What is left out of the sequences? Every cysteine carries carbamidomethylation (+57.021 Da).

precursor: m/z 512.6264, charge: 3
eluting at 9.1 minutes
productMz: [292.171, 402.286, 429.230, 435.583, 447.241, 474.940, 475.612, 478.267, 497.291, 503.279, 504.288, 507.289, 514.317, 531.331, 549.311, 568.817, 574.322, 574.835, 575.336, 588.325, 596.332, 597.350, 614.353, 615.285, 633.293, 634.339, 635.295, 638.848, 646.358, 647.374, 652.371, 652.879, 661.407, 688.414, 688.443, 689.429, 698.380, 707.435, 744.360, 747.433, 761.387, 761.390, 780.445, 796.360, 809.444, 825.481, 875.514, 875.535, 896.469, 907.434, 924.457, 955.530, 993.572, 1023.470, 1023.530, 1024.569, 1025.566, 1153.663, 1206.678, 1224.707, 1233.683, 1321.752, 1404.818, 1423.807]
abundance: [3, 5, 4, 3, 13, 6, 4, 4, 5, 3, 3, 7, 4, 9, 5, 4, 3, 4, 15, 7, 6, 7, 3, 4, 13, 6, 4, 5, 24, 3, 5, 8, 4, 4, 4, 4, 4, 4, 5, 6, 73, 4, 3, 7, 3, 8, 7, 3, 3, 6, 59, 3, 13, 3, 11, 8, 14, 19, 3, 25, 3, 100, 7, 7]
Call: ITPAKAEHIKHYK 0.99
PTMs: none; Calculated mass: 1534.8620 Da; Bond coverage: 8 of 12; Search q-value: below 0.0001; Neutral mass: 1534.857 Da
Assigned peaks:
mz,ion
292.171,y2-H2O
429.230,y3-H2O
447.241,y3
474.940,y12+++
568.817,y9-NH3++
575.336,y4
634.339,int. PAKAEH
652.371,y11-H2O++
652.879,y11-H2O++ isotope
825.481,y6
1025.566,y8
1153.663,y9
1206.678,y10-H2O
1224.707,y10
1321.752,y11

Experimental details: Source species: Arabidopsis thaliana. Sample conditions: material: seedlings; time: 10 days; extract: anti-GFP immunoprecipitation. Protease used: trypsin. Tandem mass spectra were obtained on timsTOF Pro by means of CID fragmentation.